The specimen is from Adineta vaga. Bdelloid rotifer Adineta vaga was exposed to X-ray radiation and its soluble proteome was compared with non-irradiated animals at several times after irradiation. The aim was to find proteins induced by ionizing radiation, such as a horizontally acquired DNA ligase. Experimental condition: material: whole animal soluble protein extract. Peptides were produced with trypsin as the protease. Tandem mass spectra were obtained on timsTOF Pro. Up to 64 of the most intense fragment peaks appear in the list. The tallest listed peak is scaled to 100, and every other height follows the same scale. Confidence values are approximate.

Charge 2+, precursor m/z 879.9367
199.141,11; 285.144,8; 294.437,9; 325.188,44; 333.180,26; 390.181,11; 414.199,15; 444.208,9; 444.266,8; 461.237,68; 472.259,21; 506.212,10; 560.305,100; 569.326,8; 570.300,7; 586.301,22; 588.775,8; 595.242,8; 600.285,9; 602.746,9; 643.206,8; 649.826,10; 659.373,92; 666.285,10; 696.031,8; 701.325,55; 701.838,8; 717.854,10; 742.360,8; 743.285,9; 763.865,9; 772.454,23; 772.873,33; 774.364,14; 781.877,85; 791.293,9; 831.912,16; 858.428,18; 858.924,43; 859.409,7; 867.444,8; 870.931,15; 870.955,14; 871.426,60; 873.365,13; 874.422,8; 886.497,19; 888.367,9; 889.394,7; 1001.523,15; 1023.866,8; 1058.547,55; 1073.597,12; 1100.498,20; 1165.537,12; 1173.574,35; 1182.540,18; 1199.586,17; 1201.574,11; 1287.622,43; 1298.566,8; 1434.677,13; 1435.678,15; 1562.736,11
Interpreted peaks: 333.180 = y3+ +GEK, 461.237 = y4+ +Q, 560.305 = y5+ +V, 659.373 = y6+ +V, 772.454 = y7+ +I, 886.497 = y8+ +N, 1001.523 = y9+ +D, 1058.547 = y10+ +G, 1173.574 = y11+ +D, 1287.622 = y12+ +N, 1434.677 = y13+ +F, 717.854 = y13++, 1562.736 = y14+ +Q, 781.877 = y14++, 325.188 = b3+ +PVQ, 472.259 = b4+ +F, 586.301 = b5+ +N, 701.325 = b6+ +D, 873.365 = b8+ +GD, 1100.498 = b10+ +NI, 1199.586 = b11+ +V, 444.208 = y4-NH3+, 772.873 = y14-H2O++, 1182.540 = b11-NH3+, 870.931 = precursor-H2O++, 871.426 = precursor-NH3++, 414.199 = int VQGE, 1435.678 = y13+ 13C
Match: PVQFNDGDNIVVQGEK (99%)
PTMs: none
Monoisotopic mass: 1757.8584 Da
Precursor mass error: +0.2 ppm
Matched intensity: 71%
Bonds covered: 12 of 15
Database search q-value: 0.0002